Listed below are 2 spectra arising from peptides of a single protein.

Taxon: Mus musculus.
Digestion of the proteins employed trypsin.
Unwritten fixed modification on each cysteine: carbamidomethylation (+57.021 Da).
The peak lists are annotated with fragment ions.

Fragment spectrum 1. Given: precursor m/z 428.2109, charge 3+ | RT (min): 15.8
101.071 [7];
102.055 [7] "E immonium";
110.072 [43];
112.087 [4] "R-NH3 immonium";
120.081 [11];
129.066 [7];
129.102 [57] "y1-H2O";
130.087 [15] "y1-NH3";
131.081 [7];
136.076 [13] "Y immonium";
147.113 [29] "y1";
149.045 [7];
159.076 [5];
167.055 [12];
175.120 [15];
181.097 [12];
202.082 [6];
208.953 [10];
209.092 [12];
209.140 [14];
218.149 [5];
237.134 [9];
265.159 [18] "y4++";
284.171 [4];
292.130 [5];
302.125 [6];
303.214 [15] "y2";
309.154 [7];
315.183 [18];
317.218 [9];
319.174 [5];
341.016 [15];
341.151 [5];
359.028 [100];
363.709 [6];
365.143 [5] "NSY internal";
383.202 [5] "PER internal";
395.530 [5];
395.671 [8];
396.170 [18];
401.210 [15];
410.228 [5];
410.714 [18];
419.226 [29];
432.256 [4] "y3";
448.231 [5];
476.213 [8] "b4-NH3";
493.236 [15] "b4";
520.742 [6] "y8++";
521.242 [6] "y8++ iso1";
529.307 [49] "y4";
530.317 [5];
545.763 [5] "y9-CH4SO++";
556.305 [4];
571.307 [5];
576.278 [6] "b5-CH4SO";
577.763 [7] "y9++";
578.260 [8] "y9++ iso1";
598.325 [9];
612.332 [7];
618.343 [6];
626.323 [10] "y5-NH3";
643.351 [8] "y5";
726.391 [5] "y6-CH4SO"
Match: KNSYM[Oxidation]NPERK (prob. 99%)

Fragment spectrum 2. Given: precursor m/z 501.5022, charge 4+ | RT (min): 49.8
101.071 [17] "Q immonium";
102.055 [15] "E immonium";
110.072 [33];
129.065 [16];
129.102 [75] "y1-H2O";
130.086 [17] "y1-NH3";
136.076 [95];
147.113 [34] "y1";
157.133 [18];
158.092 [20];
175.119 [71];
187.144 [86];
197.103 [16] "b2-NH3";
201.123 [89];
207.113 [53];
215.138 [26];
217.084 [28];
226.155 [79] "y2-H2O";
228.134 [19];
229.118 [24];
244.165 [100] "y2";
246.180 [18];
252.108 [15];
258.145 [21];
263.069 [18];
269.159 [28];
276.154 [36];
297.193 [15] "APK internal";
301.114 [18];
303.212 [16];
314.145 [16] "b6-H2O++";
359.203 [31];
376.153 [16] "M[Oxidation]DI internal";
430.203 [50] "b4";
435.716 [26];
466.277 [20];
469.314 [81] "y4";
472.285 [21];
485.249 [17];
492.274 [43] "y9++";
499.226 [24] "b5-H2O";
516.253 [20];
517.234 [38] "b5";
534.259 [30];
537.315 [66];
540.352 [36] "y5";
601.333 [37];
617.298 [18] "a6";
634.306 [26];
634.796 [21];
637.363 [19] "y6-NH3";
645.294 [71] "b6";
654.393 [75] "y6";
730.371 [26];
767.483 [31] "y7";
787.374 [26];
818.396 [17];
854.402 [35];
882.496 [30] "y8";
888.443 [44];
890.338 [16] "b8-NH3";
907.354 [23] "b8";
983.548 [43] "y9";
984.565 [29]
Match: GRSESQM[Oxidation]DITDINAPKPK (prob. 99%)
Probably co-isolated: LGTEEISPR, charge 2, m/z 501.27; its peaks: y1 175.119, y3 359.203, y4 472.285, y5 601.333, y6 730.371, y8 888.443

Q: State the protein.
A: Neprilysin (Mme, Q61391).

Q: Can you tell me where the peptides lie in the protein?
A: GRSESQMDITDINAPKPK (2-19), KNSYMNPERK (737-746).

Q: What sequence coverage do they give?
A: 4% of the sequence (28 out of 750 residues).